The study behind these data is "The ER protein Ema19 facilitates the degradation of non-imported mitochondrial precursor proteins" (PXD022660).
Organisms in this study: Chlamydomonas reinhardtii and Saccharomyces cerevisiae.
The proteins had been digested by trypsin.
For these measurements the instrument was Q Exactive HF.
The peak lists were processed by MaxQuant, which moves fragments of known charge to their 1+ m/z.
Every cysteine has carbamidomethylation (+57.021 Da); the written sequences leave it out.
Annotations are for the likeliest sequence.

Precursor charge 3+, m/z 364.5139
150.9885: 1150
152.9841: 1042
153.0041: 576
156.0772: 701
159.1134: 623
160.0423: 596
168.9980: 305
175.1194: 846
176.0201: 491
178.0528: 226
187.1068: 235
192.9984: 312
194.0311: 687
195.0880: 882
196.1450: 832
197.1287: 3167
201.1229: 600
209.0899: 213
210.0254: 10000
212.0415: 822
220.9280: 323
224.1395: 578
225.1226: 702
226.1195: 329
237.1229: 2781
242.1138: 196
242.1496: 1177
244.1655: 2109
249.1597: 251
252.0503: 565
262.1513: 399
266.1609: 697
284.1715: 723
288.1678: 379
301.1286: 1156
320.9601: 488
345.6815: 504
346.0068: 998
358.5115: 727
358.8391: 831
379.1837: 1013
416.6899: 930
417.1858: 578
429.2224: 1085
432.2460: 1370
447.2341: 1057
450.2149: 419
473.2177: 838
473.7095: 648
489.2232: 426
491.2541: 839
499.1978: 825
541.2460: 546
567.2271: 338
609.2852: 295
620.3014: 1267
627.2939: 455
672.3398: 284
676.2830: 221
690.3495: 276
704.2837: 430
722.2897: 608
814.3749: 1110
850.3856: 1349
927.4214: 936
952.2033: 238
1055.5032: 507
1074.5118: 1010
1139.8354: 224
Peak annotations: {"850.39": "y6+", "242.15": "b2+", "429.22": "y3-H2O+", "447.23": "y3+", "416.69": "y6-H2O++", "473.22": "b7++", "358.84": "p-NH3+++", "499.20": "b4-H2O+", "358.51": "p-H2O+++", "284.17": "y2+", "225.12": "b2-NH3+", "266.16": "y2-H2O+", "224.14": "b2-H2O+", "417.19": "y6-NH3++", "345.68": "y5++", "627.29": "b5-H2O+", "288.17": "y4++", "672.34": "y5-H2O+", "690.35": "y5+"}
Peptide: QLCDKYHK
Confidence in the match: high
Matched intensity: 23%; Backbone bonds with an ion: 6 of 7; Protein's organism: Saccharomyces cerevisiae